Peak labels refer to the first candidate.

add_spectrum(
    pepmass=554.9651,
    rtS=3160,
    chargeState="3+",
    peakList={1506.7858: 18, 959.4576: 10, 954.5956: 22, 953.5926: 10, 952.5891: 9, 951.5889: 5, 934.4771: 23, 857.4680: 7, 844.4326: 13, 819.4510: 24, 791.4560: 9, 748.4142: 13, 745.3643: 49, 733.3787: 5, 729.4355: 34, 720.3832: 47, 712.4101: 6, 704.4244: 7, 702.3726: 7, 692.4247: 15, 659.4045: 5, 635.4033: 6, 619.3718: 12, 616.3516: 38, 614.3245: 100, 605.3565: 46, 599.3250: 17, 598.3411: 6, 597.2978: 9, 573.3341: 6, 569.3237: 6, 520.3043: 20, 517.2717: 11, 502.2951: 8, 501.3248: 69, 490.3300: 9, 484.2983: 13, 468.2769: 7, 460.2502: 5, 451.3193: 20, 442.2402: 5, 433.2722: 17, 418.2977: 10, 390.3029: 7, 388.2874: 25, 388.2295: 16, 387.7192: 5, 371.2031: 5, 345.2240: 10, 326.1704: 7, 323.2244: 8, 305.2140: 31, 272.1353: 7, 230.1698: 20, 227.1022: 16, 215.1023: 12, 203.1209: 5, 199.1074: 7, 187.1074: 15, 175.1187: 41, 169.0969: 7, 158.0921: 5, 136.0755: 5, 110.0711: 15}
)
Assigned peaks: 175.12 = y1 +R | 388.23 = y3 +VN | 517.27 = y4 +E | 614.32 = y5 +P | 745.36 = y6 +M | 844.43 = y7 +V | 959.46 = y8 +D | 215.10 = b2 +VD | 704.42 = b4 +GK(tmtpro) | 819.45 = b5 +D | 158.09 = y1-NH3 | 272.14 = y2-NH3 | 371.20 = y3-NH3 | 597.30 = y5-NH3 | 187.11 = a2 | 791.46 = a5 | 326.17 = int. PEV | 605.36 = int. DGK(tmtpro) | 720.38 = int. DGK(tmtpro)D | 305.21 = tag ion
Peptide: VDGK(tmtpro)DVMPEVNR
Assignment confidence: near certain
Theoretical neutral mass: 1661.8731 Da
Precursor error: +0.2 ppm
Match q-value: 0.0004

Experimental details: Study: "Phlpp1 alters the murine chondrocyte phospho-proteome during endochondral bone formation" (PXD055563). Sample source (organism): Mus musculus. Recorded for this sample: material: chondrocytes; extract: total protein (unenriched); fraction: 02. Protein digestion was performed with trypsin. The instrument was Orbitrap Fusion Lumos.